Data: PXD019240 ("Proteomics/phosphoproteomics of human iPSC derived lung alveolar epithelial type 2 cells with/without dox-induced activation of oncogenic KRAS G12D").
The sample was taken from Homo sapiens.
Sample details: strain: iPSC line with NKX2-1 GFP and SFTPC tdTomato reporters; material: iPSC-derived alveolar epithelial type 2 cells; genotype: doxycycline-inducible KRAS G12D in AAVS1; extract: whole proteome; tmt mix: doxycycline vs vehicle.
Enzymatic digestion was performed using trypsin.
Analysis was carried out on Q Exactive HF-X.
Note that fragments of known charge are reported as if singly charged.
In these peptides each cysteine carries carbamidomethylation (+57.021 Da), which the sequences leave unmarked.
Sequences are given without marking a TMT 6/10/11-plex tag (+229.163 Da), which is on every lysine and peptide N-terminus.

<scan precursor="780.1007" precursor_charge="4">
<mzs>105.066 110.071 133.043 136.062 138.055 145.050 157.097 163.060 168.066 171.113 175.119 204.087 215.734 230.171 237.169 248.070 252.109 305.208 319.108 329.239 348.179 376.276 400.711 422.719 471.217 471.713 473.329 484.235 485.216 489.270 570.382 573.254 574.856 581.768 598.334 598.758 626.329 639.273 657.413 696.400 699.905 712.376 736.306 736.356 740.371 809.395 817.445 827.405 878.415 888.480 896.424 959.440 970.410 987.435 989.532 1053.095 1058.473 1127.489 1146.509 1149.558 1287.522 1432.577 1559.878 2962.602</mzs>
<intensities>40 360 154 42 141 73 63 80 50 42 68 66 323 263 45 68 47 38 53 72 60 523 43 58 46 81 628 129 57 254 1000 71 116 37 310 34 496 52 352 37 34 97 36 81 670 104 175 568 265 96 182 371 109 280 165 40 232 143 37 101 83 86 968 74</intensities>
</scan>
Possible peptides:
* VCHNSCASCSGPTPSHCTACSPPK: 99%
Modifications: only the fixed ones; Formula: C119[13C]8H203N37[15N]2O42S5; Monoisotopic mass: 3116.3760 Da; Intensity explained: 70%; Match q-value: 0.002; Protein match: Extracellular matrix organizing protein FRAS1 (FRAS1, Q86XX4); Residues: 607-630; Measured neutral mass: 3116.374 Da
Marked peaks:
H immonium 110.071
C(cam) immonium 133.043
whole tag 230.171
y2^2+ 237.169
int. SC 248.070
int. HN 252.109
int. SCA 319.108
b1 329.239
y1 376.276
y5-NH3^2+ 400.711
y2 473.329
b6-H2O^2+ 485.216
b2 489.270
y3 570.382
b8^2+ 573.254
a3 598.334
b3 626.329
y4 657.413
a4 712.376
b4 740.371
b5-H2O 809.395
y5 817.445
b5 827.405
y6 888.480
a6 959.440
b6-NH3 970.410
b6 987.435
y7 989.532
b7 1058.473
b8-H2O 1127.489
y8 1149.558
b9-H2O 1287.522